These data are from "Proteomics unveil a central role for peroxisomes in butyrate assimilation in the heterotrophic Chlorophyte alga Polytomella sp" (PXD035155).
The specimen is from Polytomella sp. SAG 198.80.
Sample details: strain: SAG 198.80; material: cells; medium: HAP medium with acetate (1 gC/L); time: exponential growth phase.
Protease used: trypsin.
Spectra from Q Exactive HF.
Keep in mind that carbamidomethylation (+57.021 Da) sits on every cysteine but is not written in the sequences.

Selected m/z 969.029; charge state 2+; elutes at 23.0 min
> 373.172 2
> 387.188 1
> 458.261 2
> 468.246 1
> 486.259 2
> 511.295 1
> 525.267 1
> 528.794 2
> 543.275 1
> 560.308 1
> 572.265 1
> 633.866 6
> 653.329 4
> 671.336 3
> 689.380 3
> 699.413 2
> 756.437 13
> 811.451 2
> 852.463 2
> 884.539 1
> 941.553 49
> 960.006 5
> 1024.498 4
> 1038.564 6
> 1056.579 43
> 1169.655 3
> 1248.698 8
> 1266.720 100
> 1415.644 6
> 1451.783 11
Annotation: y6 at 699.413 | y7 at 756.437 | y8 at 884.539 | y9 at 941.553 | y10 at 1056.579 | y10^2 at 528.794 | y11 at 1169.655 | y12 at 1266.720 | y12^2 at 633.866 | y14 at 1451.783 | y16^2 at 811.451 | b4 at 373.172 | b5 at 486.259 | b6 at 543.275 | b7 at 671.336 | y10-H2O at 1038.564 | y12-H2O at 1248.698 | y13-NH3^2 at 689.380 | b5-H2O at 468.246 | b6-H2O at 525.267 | b7-H2O at 653.329 | a5 at 458.261 | precursor-H2O^2 at 960.006 | TDGL internal at 387.188
Proposed sequence: VTDGLGQPIDGKGPLTNVR
Confidence: almost certain, 99%
Modifications: none
Chemical formula: C83H141N25O28
Calculated mass: 1936.0378 Da
Matched intensity: 94%
Backbone bonds with an ion: 11 of 18
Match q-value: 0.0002
Protein match: ATP synthase subunit alpha (PPAR00522_LOCUS16928, A0A7S0V9Y1)
Residues: 163-181
Order not fixed by the main ion series: V1-D3, P14-R19